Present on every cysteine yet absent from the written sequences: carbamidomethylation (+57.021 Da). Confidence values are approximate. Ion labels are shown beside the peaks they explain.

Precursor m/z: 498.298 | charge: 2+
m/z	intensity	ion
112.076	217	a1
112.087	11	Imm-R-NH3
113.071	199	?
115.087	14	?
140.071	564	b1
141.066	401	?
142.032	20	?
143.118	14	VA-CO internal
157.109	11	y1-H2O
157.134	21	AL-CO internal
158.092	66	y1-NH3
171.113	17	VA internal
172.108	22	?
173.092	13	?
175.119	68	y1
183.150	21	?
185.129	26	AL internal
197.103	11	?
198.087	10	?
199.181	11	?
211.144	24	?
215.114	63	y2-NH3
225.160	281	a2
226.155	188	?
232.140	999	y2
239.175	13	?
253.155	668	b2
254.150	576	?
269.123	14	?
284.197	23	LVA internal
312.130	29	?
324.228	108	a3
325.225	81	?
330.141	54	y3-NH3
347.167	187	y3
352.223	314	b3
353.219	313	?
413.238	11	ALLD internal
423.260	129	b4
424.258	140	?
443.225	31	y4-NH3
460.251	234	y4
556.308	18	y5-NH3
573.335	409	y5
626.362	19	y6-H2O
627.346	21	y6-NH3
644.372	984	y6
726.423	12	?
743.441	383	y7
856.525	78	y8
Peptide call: [+42.0106]-PLVALLDGR
ID confidence: 0.99
PTMs: acetylation on the N-terminus
Formula: C45H78N12O13
Theoretical neutral mass: 994.5811 Da
Explained intensity: 74%
Backbone bonds with an ion: 8 of 8
Neutral mass: 994.581 Da
Stretches of unproven order: none

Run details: This sample is of Homo sapiens origin. Enzyme: trypsin. Fragmentation was done with HCD.